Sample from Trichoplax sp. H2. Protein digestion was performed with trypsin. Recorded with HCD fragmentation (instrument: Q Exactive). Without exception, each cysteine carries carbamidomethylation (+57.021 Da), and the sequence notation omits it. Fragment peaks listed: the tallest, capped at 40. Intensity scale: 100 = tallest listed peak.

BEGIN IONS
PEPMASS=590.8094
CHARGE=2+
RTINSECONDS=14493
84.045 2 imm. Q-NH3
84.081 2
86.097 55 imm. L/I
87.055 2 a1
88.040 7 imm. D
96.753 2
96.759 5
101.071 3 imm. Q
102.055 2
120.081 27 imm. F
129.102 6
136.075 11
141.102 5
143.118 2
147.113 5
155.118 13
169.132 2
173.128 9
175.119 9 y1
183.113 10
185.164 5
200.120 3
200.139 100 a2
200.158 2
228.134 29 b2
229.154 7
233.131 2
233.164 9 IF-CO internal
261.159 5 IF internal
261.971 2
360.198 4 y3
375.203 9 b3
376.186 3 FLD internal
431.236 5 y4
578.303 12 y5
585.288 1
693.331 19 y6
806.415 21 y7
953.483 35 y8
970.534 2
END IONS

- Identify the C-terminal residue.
  Arginine, i.e. R.

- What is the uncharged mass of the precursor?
  Subtract 1.00728 from the m/z and multiply the result by 2: 1179.604 Da.

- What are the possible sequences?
  NIFLDFAGQR (99%)

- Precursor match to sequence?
  The m/z should be 590.8091 in theory, so the error is +0.5 ppm.